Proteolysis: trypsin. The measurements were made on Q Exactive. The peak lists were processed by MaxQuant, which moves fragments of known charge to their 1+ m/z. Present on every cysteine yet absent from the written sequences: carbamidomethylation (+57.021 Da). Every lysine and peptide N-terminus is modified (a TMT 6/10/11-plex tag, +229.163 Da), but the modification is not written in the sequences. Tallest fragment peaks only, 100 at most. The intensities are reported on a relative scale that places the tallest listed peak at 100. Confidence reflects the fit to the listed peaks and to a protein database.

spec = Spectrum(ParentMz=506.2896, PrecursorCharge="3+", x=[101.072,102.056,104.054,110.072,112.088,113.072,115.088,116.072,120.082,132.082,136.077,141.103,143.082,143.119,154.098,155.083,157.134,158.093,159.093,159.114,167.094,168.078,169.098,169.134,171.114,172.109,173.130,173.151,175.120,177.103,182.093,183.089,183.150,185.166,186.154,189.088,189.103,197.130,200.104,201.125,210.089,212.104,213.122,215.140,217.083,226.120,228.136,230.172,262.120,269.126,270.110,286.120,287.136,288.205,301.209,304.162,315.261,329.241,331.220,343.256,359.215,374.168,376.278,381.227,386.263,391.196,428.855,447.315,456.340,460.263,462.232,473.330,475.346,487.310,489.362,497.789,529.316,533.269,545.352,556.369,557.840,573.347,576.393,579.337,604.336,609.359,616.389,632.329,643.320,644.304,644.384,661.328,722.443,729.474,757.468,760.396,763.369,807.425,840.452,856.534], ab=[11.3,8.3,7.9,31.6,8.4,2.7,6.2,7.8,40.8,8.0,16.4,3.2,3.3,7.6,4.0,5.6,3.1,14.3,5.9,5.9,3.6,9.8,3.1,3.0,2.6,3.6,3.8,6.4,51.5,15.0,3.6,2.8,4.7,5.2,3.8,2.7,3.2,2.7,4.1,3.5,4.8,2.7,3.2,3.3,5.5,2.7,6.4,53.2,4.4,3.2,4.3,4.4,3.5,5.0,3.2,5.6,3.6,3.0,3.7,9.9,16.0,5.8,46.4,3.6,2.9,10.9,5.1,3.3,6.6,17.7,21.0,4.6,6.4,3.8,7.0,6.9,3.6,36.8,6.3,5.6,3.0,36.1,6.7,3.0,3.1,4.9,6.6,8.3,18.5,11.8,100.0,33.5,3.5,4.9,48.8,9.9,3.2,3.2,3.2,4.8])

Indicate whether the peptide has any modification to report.
Nope.

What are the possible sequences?
ETLALVQAASER [almost certain]

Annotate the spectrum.
101.072 [Imm-Q], 102.056 [Imm-E], 112.088 [Imm-R-NH3], 115.088 [int. AA-CO], 143.082 [int. AA], 158.093 [y1-NH3], 172.109 [int. QA-CO], 175.120 [y1], 189.088 [int. SE-CO], 197.130 [int. TL-H2O], 200.104 [int. QA], 215.140 [int. TL], 217.083 [int. SE], 228.136 [int. VQ], 230.172 [whole tag], 287.136 [y2-NH3], 304.162 [y2], 331.220 [a1], 359.215 [b1], 374.168 [y3-NH3], 391.196 [y3], 460.263 [b2], 462.232 [y4], 533.269 [y5], 545.352 [a3], 573.347 [b3], 616.389 [a4], 643.320 [y6-H2O], 644.304 [y6-NH3], 644.384 [b4], 661.328 [y6], 729.474 [a5], 757.468 [b5], 760.396 [y7], 856.534 [b6]

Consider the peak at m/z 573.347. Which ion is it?
Ion: b3. m/z: 573.347. Corresponds to the first 3 residues (ETL), charge 1+.

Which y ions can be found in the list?
y1, y2, y3, y4, y5, y6 and y7.